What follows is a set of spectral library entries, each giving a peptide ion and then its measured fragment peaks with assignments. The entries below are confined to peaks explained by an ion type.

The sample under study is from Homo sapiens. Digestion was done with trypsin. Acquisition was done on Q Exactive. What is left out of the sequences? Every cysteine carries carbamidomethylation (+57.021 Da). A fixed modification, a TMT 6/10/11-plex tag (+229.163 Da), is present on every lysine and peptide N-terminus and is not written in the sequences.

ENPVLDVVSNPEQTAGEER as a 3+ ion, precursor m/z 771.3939
(158.09,731) <y1-NH3>
(169.10,1125) <internal VS-H2O>
(175.12,3019) <y1>
(187.07,753) <internal GE>
(187.11,976) <internal VS>
(199.11,1705) <internal PE-CO>
(227.10,1640) <internal PE>
(229.12,983) <internal LD>
(230.17,4675) <intact tag>
(304.16,1528) <y2>
(355.16,1206) <internal PEQ>
(359.21,1377) <b1>
(445.26,714) <a2>
(473.25,9021) <b2>
(490.22,710) <y4>
(561.26,1131) <y5>
(570.31,1492) <b3>
(641.38,1430) <a4>
(662.31,1243) <y6>
(669.37,4297) <b4>
(773.34,600) <y7-NH3>
(782.46,1758) <b5>
(790.37,1674) <y7>
(897.49,10000) <b6>
(919.41,709) <y8>
(996.56,1193) <b7>
(1016.46,4350) <y9>
(1130.51,696) <y10>
(1217.54,1057) <y11>
Estimated confidence: 99%